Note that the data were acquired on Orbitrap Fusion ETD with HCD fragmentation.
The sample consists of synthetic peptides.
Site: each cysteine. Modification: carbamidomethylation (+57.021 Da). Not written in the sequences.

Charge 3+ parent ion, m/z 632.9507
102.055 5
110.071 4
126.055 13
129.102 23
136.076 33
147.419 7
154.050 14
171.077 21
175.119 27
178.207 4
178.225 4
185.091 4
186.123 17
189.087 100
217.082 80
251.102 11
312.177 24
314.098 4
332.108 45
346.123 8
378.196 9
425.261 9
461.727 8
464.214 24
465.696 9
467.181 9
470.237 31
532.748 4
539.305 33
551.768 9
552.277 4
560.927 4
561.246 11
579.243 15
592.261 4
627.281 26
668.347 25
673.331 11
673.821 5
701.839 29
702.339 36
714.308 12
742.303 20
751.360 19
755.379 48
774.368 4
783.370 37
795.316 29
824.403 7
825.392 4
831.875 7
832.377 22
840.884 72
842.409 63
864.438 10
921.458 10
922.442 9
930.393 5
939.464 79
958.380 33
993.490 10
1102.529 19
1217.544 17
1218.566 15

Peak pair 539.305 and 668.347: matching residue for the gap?
The observed gap, 129.042, agrees with the residue mass of glutamate (E), 129.043.

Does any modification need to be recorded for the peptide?
No.

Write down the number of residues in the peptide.
The peptide has 16 residues.

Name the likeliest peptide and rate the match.
SEDYGKDYPSSENLHR 0.99

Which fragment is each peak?
102.055 imm. E, 110.071 imm. H, 136.076 imm. Y, 175.119 y1, 185.091 internal PS, 186.123 internal GK, 189.087 a2, 217.082 b2, 312.177 y2, 314.098 b3-H2O, 332.108 b3, 378.196 y6++, 425.261 y3, 461.727 y8-NH3++, 464.214 internal DYGK, 470.237 y8++, 539.305 y4, 551.768 y9++, 552.277 y9++ M+1, 560.927 y14+++, 627.281 prec-NH3+++, 668.347 y5, 673.331 y11++, 673.821 y11++ M+1, 701.839 y12++, 702.339 y12++ M+1, 755.379 y6, 774.368 y13-H2O++, 783.370 y13++, 795.316 b7, 824.403 y7-H2O, 825.392 y7-NH3, 831.875 y14-H2O++, 832.377 y14-NH3++, 840.884 y14++, 842.409 y7, 921.458 y8-H2O, 922.442 y8-NH3, 930.393 a8, 939.464 y8, 958.380 b8, 1102.529 y9, 1217.544 y10, 1218.566 y10 M+1